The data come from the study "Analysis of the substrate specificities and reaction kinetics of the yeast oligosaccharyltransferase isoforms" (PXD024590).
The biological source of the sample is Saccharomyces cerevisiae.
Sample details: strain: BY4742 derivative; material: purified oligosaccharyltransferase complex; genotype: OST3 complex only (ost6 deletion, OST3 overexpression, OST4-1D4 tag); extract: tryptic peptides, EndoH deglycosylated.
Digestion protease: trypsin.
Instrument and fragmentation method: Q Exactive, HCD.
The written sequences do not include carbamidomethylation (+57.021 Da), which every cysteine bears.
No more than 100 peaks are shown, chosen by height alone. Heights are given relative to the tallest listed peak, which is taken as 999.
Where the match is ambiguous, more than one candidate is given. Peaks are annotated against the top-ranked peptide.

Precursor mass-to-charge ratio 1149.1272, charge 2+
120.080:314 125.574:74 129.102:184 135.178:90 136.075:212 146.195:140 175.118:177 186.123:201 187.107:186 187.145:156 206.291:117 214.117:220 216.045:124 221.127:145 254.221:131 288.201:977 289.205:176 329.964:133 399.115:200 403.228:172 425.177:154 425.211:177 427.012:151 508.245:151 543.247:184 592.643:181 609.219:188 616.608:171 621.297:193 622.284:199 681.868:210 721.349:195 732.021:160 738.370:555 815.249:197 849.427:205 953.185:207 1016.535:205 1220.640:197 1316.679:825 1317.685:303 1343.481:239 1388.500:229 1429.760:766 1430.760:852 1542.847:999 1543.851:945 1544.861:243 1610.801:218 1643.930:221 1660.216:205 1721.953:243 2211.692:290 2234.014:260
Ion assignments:
175.118  y1
186.123  a2
187.107  int. SV
214.117  b2
288.201  y2
289.205  y2 13C
403.228  y3
425.177  b4-NH3
543.247  b5
738.370  b7-NH3
1016.535  y9
1316.679  y12
1317.685  y12 13C
1429.760  y13
1430.760  y13 13C
1542.847  y14
1543.851  y14 13C
1544.861  y14 13C2
Possible sequences:
1. NVNNTLVILNSVNDLSALDLR (confidence 90%)
PTMs: none
Molecular formula: C98H169N29O34
Calculated monoisotopic mass: 2296.2387 Da
Taxon: Saccharomyces cerevisiae
Measured neutral mass: 2296.240 Da